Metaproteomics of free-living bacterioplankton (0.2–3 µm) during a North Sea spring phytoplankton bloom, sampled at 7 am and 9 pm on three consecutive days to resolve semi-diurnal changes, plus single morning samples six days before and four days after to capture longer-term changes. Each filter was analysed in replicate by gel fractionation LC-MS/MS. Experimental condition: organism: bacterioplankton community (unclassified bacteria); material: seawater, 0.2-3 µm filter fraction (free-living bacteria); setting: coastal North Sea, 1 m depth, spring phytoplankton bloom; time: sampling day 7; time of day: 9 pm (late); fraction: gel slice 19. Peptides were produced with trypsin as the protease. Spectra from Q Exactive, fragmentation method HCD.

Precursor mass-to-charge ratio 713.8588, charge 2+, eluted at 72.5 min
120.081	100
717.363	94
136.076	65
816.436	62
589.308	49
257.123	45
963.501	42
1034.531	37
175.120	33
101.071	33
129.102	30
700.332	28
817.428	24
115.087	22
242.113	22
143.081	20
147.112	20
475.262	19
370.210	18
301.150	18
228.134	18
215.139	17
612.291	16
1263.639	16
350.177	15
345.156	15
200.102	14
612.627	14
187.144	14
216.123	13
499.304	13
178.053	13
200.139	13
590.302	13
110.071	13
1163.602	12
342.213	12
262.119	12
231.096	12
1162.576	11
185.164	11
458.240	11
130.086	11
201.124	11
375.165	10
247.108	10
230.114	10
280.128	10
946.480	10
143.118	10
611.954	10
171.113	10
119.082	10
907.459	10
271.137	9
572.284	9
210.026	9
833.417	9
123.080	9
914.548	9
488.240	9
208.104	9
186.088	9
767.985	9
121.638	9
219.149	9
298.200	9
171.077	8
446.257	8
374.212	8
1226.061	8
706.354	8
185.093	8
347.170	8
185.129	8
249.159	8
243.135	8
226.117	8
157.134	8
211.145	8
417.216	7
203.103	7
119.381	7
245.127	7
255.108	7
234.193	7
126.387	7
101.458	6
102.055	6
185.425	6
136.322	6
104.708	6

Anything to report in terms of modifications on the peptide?
No.

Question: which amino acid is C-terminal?
R, that is, arginine.

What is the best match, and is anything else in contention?
YTQAFVQNTQAR - firm, 99%

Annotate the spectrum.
[(175.120, "y1"), (374.212, "y3"), (475.262, "y4"), (589.308, "y5"), (717.363, "y6"), (816.436, "y7"), (963.501, "y8"), (1034.531, "y9"), (1162.576, "y10"), (1263.639, "y11"), (458.240, "y4-NH3"), (572.284, "y5-NH3"), (700.332, "y6-NH3"), (350.177, "y6-H2O 2+"), (946.480, "y8-NH3"), (247.108, "b2-H2O"), (375.165, "b3-H2O"), (200.102, "QA internal"), (200.139, "VQ-CO internal"), (228.134, "VQ internal"), (230.114, "TQ internal"), (301.150, "TQA internal"), (347.170, "QAF internal"), (101.071, "immonium Q"), (120.081, "immonium F"), (136.076, "immonium Y")]

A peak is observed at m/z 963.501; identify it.
m/z 963.501 is identified as y8, representing the last 8 residues (FVQNTQAR), charge 1+.

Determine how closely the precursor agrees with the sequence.
The calculated m/z comes out at 713.8573, for an error of +2.1 ppm.

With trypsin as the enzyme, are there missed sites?
Zero missed sites.